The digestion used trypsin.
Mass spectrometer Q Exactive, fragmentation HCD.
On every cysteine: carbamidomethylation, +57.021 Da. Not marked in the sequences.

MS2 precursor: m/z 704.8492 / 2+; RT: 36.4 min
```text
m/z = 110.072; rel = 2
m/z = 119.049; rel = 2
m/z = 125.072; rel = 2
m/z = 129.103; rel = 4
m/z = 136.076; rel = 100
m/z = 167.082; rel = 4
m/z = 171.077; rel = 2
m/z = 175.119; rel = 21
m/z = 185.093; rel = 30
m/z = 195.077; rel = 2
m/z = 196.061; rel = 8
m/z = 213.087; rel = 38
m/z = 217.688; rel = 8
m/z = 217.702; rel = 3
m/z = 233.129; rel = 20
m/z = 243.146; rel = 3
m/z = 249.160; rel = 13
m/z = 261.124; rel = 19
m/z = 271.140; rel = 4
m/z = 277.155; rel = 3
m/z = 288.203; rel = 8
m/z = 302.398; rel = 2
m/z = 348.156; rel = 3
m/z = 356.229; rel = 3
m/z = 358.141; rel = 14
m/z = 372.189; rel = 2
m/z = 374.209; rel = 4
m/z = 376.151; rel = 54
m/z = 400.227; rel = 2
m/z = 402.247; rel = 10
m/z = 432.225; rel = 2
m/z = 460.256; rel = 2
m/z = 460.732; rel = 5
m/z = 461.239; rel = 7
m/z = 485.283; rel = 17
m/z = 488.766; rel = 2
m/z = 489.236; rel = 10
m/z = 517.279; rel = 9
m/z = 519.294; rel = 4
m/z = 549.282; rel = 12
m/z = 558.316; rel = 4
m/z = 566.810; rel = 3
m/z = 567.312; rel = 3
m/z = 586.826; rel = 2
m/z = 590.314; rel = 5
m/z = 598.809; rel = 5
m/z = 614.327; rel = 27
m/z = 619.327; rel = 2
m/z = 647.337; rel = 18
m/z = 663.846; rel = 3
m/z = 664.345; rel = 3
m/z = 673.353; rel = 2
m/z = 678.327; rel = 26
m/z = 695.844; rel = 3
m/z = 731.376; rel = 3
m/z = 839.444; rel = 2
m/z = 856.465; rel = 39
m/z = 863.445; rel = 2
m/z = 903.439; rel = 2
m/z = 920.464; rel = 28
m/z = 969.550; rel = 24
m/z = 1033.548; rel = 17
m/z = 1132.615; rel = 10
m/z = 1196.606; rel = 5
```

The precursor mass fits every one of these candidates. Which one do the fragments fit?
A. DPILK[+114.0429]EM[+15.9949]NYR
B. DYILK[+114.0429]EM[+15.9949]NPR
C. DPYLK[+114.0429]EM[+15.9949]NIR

Result: C, DPYLK[+114.0429]EM[+15.9949]NIR.

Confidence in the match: 99%
Ion assignments: 136.076 (immonium Y) | 175.119 (y1) | 185.093 (a2) | 195.077 (b2-H2O) | 213.087 (b2) | 233.129 (int(PY-CO)) | 249.160 (int(YL-CO)) | 261.124 (int(PY)) | 277.155 (int(YL)) | 288.203 (y2) | 348.156 (a3) | 356.229 (int(LK[+114.0429])) | 358.141 (b3-H2O) | 372.189 (int(K[+114.0429]E)) | 374.209 (int(PYL)) | 376.151 (b3) | 402.247 (y3) | 460.732 (y6++) | 461.239 (a4) | 485.283 (y4-CH4SO) | 489.236 (b4) | 517.279 (y7++) | 519.294 (int(YLK[+114.0429])) | 549.282 (y4) | 566.810 (y8-CH4SO++) | 567.312 (y8-CH4SO++ isotope) | 598.809 (y8++) | 614.327 (y5-CH4SO) | 647.337 (y9++) | 678.327 (y5) | 695.844 (precursor-H2O++) | 731.376 (b5) | 856.465 (y6-CH4SO) | 903.439 (y6-NH3) | 920.464 (y6) | 969.550 (y7-CH4SO) | 1033.548 (y7) | 1132.615 (y8-CH4SO) | 1196.606 (y8)